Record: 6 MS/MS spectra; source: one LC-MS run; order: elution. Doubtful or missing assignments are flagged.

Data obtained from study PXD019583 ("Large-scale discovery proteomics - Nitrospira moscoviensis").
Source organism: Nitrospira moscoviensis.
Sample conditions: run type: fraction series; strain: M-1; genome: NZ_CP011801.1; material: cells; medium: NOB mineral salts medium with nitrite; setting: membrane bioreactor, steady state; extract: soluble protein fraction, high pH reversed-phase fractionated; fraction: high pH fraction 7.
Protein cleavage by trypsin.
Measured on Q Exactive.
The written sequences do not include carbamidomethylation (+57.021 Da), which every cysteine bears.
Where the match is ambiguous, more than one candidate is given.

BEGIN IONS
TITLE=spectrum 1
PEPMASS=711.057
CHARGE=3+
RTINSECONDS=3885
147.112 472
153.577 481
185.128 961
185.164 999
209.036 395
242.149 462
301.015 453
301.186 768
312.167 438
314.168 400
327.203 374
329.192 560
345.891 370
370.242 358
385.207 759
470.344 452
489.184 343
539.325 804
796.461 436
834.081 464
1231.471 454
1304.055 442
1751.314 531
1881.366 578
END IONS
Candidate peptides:
1. IAAELISGGGLSHQGTVPLPGR isolated at M+1 - toss-up
Peak identities:
ion	m/z
b(2)	185.128
y(5)	539.325
b(4)	385.207
y(3)	329.192
y(3)-NH3	312.167
y(8)	796.461
int. AEL	314.168

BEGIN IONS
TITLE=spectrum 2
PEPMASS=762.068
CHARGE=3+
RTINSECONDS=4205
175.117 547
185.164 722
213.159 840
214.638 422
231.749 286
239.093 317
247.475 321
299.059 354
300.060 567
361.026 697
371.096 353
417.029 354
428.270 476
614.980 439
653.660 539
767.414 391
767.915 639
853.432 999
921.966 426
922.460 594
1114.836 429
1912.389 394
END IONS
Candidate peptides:
1. VLIDHGDAVISTCVLFDRPR isolated at M+1 - very likely
PTMs: only the fixed ones
Bond coverage: 6 of 19
Peak identities:
ion	m/z
y(15)²⁺	853.432
b(2)	213.159
a(2)	185.164
y(13)²⁺ iso1	767.915
y(16)²⁺ iso1	922.460
y(1)	175.117
y(3)	428.270
y(16)²⁺	921.966
y(3)²⁺	214.638
y(13)²⁺	767.414

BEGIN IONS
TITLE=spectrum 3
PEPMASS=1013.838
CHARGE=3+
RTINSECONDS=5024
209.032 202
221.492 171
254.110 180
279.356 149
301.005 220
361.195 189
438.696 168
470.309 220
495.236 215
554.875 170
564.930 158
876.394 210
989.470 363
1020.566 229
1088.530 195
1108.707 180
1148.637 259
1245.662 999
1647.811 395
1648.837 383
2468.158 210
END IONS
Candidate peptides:
1. M(+15.99)ENTRVEIVTTTPSSMPQGYVIQVWR isolated at M+1 - very likely
PTMs: oxidation on M1
Bond coverage: 8 of 25
Peak identities:
ion	m/z
y(10)	1245.662
y(14)	1647.811
b(8)	989.470
y(9)	1148.637
y(8)	1020.566
b(8)²⁺	495.236
b(7)	876.394
b(9)	1088.530
y(2)	361.195
b(7)²⁺	438.696

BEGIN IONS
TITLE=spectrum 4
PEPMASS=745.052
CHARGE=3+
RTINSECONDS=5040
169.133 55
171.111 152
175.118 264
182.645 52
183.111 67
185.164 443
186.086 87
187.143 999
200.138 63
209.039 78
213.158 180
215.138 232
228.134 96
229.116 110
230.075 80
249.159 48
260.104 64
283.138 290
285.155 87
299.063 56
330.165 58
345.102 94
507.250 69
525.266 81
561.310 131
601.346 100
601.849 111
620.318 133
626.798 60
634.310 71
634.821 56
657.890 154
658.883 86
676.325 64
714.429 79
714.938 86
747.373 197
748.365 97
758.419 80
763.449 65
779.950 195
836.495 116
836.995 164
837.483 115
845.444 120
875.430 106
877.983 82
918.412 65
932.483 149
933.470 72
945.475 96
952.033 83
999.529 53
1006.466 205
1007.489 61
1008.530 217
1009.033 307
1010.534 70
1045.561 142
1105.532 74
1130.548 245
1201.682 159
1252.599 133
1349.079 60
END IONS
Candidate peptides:
1. LVEPGQLEIFVMQADGSNKR isolated at M+2 - near certain
PTMs: none
Bond coverage: 10 of 19
Peak identities:
ion	m/z
a(2)	185.164
int. PGQ	283.138
y(1)	175.118
y(9)	1006.466
y(7)	747.373
b(2)	213.158
y(11)	1252.599
y(5)	561.310
y(8)	875.430
y(17)²⁺	945.475
int. PGQLE	525.266
y(10)	1105.532
y(6)	676.325
y(11)²⁺	626.798

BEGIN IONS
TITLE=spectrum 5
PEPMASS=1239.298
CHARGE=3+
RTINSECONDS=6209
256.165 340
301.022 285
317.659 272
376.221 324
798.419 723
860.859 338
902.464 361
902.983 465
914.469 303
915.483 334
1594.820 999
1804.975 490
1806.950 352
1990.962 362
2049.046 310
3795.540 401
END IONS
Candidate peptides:
1. LAAADLDMILLATCTGDYPLPATACLVQHQLGATK isolated at M+3 - toss-up
Peak identities:
ion	m/z
y(15)	1594.820
y(17)	1804.975
y(17)²⁺	902.983
b(3)	256.165
y(4)	376.221
b(9)	914.469

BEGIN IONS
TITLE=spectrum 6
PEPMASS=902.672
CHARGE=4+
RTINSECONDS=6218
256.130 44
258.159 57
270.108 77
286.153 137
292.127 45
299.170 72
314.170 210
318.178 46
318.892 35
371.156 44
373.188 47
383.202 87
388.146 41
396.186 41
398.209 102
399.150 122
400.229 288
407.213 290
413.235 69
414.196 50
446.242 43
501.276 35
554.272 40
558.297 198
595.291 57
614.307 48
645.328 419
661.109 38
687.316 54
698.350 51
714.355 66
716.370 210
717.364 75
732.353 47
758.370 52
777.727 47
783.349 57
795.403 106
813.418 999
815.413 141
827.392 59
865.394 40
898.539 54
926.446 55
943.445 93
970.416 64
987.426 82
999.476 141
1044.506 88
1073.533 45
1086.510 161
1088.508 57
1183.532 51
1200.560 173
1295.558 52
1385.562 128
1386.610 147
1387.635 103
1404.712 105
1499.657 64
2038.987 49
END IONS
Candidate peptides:
1. VWSQWADNPDGELLFGIQYWNSGEPASGTPAGR isolated at M+2 - very likely
PTMs: none
Bond coverage: 14 of 32
Peak identities:
ion	m/z
y(9)	813.418
y(7)	645.328
y(9)²⁺	407.213
y(4)	400.229
y(8)	716.370
y(6)	558.297
y(13)	1200.560
y(12)	1086.510
y(11)	999.476
b(2)	286.153
b(12)	1385.562
int. PDGE	399.150
y(9)-H2O	795.403
y(9)-H2O²⁺	398.209
y(4)-NH3	383.202
b(8)	987.426
int. PDG	270.108
int. GIQ	299.170
int. GELL	413.235
a(2)	258.159
b(5)	687.316
y(8)-H2O	698.350
y(13)-NH3	1183.532
int. PASGT	414.196
b(3)	373.188
int. LFG	318.178
int. QY	292.127
int. PAS	256.130
int. SGEP	371.156
int. NSGE	388.146
y(5)	501.276